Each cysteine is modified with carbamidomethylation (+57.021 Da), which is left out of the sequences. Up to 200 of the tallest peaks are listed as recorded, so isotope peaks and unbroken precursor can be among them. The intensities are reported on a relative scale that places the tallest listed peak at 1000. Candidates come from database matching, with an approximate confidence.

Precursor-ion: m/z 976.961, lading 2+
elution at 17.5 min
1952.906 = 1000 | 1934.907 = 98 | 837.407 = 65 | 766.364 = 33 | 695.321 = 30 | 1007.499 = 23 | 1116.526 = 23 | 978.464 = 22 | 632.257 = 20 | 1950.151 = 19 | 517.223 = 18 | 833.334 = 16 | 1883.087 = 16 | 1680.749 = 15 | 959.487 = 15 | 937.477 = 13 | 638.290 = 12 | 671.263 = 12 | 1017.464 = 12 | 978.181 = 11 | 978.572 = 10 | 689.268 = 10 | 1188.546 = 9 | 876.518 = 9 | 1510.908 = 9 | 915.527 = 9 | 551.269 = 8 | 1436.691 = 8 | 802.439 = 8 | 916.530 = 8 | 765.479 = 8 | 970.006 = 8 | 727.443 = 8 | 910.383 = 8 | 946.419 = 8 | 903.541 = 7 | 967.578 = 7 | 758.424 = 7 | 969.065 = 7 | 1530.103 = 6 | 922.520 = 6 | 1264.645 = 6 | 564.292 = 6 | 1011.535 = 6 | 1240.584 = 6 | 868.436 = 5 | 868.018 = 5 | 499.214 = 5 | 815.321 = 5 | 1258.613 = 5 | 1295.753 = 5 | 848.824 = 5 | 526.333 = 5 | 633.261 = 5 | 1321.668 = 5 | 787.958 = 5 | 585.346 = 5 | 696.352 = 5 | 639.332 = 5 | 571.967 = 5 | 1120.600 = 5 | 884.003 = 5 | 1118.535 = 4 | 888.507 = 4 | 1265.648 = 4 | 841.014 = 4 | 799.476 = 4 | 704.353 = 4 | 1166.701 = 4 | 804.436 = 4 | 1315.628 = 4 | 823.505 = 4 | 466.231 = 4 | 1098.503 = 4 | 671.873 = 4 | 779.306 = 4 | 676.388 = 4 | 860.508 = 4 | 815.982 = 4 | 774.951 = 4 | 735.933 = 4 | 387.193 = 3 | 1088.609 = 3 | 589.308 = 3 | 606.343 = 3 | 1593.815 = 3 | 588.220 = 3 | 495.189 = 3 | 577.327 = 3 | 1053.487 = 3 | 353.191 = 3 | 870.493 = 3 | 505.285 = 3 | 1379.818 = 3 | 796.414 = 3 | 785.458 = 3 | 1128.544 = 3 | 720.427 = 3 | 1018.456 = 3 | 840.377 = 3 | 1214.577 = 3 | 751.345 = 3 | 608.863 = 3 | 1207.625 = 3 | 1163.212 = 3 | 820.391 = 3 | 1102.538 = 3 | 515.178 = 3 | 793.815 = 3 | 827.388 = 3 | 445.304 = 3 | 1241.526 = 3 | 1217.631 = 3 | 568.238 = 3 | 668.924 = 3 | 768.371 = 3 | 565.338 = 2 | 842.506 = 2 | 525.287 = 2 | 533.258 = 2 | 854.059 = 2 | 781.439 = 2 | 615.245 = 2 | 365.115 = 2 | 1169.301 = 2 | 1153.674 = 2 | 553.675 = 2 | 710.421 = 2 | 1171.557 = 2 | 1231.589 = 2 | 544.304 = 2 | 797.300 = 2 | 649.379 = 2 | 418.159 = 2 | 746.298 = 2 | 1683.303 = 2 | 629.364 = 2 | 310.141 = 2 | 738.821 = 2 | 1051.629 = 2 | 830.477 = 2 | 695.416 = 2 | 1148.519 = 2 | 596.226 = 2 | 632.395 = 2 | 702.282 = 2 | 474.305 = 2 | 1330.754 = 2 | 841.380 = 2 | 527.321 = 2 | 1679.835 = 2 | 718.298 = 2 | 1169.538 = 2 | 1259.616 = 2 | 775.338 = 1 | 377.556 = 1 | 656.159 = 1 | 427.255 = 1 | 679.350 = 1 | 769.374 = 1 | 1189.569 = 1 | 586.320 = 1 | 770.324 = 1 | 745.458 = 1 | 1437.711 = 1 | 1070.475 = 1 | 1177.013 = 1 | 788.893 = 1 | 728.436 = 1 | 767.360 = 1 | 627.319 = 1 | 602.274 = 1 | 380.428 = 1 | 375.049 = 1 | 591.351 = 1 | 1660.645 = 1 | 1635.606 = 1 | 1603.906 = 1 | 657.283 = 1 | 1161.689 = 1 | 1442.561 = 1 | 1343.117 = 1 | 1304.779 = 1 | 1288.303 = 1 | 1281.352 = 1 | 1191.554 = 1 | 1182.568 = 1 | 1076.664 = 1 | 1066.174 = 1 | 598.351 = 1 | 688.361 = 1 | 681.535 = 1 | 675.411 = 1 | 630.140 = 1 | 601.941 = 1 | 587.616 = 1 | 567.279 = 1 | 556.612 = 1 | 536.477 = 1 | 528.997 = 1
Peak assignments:
y5 551.269
y6 638.290
y7 695.321
y8 766.364
y9 837.407
y11 1007.499
y12 1120.600
y13 1207.625
y14 1264.645
y15 1321.668
y16 1436.691
y19 1679.835
b5 418.159
b6 517.223
b7 632.257
b8 689.268
b9 746.298
b10 833.334
b11 946.419
b12 1017.464
b13 1116.526
b15 1258.613
b16 1315.628
y5-H2O 533.258
y9-NH3 820.391
b6-H2O 499.214
b8-H2O 671.263
b10-H2O 815.321
b13-H2O 1098.503
b14-H2O 1169.538
b15-H2O 1240.584
b7 iso1 633.261
b15 iso1 1259.616
y14 iso1 1265.648
Match: TGDSGVDGGSIAVAAGSSSETK
How sure: 90%
Formula: C77H129N23O36; Share of listed intensity explained: 18%; Measured neutral mass: 1951.907 Da

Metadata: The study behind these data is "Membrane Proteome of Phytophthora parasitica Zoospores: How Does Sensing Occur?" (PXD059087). The sample analysed here came from Phytophthora nicotianae. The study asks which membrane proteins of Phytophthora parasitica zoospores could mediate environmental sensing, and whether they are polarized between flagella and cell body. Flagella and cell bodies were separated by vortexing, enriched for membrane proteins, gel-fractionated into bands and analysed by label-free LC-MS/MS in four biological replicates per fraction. Sample conditions: material: zoospore cell body membrane fraction; time: zoospore stage; medium: V8 liquid medium, then 2% water agar for 7 days, zoospores released in water; extract: membrane-enriched (Mem-PER), SDS-PAGE gel band in-gel tryptic digest. Proteins were subjected to digestion with trypsin. For these measurements the instrument was timsTOF Pro.